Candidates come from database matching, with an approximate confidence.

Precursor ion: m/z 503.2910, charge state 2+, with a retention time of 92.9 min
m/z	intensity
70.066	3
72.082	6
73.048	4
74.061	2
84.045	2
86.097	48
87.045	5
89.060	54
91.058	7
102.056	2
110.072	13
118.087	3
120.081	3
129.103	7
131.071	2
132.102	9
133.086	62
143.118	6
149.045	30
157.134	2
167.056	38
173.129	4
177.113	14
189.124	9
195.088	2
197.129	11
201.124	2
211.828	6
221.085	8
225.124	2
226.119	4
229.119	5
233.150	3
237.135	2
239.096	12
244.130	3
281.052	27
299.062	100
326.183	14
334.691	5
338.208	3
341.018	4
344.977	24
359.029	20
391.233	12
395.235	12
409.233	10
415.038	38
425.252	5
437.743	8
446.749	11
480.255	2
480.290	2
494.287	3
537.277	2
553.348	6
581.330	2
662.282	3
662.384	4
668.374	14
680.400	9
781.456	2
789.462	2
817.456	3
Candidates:
  (-17.03)-QLLDKVHGL, 99%
Mods: cyclisation to pyroglutamate on the N-terminus
Elemental formula: C46H76N12O13
Monoisotopic mass: 1004.5655 Da
Error: +2.0 ppm
Backbone bonds with an ion: 7 of 8
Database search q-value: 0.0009
Species: Homo sapiens
Neutral mass: 1004.567 Da
Fragment ions: imm(V) (72.082), a1 (84.045), imm(L/I) (86.097), imm(H) (110.072), y1 (132.102), y2 (189.124), a2 (197.129), b2 (225.124), y3 (326.183), y6++ (334.691), b3 (338.208), y7++ (391.233), b7++ (409.233), y4 (425.252), b8++ (437.743), internal-DKVH (480.255), precursor-H2O++ (494.287), y5 (553.348), b5 (581.330), b6-H2O (662.384), y6 (668.374), b6 (680.400), y7 (781.456), a7 (789.462), b7 (817.456)

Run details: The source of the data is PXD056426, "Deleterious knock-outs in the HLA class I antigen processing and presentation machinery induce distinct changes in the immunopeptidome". Sample from Homo sapiens. Sample details: strain: HAP1; material: cultured cells; extract: HLA class I immunopeptides (W6/32 immunoprecipitation). These peptides were analyzed without prior protease digestion. Acquired on Q Exactive HF with HCD.